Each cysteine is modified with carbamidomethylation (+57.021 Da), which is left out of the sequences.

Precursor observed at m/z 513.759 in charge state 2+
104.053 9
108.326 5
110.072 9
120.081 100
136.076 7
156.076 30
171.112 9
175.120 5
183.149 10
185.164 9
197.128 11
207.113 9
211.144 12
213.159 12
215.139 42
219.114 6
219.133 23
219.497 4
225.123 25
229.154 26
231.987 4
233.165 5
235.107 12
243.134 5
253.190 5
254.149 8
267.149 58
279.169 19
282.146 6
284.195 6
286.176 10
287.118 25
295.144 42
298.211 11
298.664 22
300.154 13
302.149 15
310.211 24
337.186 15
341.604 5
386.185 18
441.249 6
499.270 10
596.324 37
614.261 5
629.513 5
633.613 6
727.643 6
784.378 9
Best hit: ELGMPIVMH
Posterior probability: 0.99
Modifications: none | Formula: C45H75N11O12S2 | Calculated monoisotopic mass: 1025.5038 Da | Intensity explained: 37% | Bond coverage: 7 of 8 | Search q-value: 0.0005 | Protein match: Ribulose bisphosphate carboxylase large chain (rbcL, P34915) | Neutral mass: 1025.503 Da | Residues whose order the peaks leave open: E1-L2
Fragment matches: {"a(2)": 215.139, "y(5)": 596.324, "y(1)": 156.076, "y(2)": 287.118, "b(2)-H2O": 225.123, "internal PIV": 310.211, "y(5) 2+": 298.664, "y(3)": 386.185, "b(3)": 300.154, "y(4)": 499.270, "y(7)": 784.378, "immonium H": 110.072, "immonium M": 104.053, "b(3)-H2O": 282.146, "b(2)": 243.134}

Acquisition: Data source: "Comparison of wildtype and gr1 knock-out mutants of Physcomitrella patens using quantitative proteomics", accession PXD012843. The sample originates from Physcomitrium patens. Conditions of this sample: material: protonema; treatment: high light; time: 1 h; mixed genotypes: wild type background (plastid roGFP2 sensor line) and gr1 knockout. Peptides were generated by digestion with trypsin. The instrument in this experiment was Q Exactive; ions were fragmented by HCD.